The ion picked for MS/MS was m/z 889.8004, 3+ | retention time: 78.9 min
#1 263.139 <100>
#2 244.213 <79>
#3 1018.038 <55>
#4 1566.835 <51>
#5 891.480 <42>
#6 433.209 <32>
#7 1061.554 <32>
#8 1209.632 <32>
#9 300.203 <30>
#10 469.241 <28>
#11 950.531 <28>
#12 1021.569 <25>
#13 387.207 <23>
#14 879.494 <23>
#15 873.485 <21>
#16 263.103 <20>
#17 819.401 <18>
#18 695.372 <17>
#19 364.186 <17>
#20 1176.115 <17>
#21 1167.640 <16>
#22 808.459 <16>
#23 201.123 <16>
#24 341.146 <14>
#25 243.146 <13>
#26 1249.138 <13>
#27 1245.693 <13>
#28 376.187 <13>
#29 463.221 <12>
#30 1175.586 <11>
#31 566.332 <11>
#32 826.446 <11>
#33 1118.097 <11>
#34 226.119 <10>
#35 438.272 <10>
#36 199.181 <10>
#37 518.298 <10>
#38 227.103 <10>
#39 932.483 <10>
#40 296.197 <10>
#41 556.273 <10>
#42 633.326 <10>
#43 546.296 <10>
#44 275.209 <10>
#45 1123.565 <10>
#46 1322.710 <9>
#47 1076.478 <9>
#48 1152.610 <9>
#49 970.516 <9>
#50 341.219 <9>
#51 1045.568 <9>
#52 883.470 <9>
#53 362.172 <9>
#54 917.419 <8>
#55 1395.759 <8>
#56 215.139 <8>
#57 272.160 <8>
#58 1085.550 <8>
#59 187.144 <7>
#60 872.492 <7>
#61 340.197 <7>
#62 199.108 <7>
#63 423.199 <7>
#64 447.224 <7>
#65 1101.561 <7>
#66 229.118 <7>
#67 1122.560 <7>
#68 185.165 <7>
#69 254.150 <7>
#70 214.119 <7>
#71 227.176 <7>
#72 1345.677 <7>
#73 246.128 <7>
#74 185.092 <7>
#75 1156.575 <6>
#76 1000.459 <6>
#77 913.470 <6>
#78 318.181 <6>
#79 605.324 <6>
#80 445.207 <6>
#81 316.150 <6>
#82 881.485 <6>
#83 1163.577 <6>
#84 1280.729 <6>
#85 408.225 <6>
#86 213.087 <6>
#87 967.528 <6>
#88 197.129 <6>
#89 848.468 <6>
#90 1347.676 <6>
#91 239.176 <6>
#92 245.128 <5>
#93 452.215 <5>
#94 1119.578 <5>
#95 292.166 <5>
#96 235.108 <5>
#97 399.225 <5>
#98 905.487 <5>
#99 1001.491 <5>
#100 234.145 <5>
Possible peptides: {"AVFDLSPENKPFLGMAAAIEQYKK": "99%"}
Modifications: none
Precursor error: +0.6 ppm
Bond coverage: 17 of 23
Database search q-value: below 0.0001
Protein's organism: Entamoeba histolytica
Order taken from the database: A1-V2, P7-K10, P11-F12
Identified fragments: int AAA 214.119, y2 275.209, int DLS 316.150, b3 318.181, int NKP 340.197, int PEN 341.146, int VFD 362.172, int FDL 376.187, b4 433.209, y3 438.272, int FDLS 463.221, int PENK 469.241, a5 518.298, b5 546.296, y4 566.332, y11++ 605.324, b6 633.326, y5 695.372, y6 808.459, y7 879.494, y8 950.531, y18++ 1018.038, y9 1021.569, y19++ 1061.554, b10 1101.561, y20++ 1118.097, y10 1152.610, y11 1209.632, y22++ 1249.138, y12 1322.710, b12 1345.677, y14 1566.835

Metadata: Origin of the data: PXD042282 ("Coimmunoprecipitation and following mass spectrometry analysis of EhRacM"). The sample material stems from Entamoeba histolytica HM-1:IMSS. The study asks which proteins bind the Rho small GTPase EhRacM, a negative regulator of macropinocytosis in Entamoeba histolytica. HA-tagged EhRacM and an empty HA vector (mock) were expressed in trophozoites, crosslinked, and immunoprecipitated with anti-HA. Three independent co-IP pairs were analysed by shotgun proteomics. Experimental condition: strain: HM-1:IMSS; material: trophozoites; genotype: empty vector (pEhEx-HA mock); treatment: DSP crosslinking; medium: BIS medium; extract: anti-HA co-immunoprecipitation eluate. Digestion: trypsin. The mass spectrometer was Orbitrap Fusion Lumos.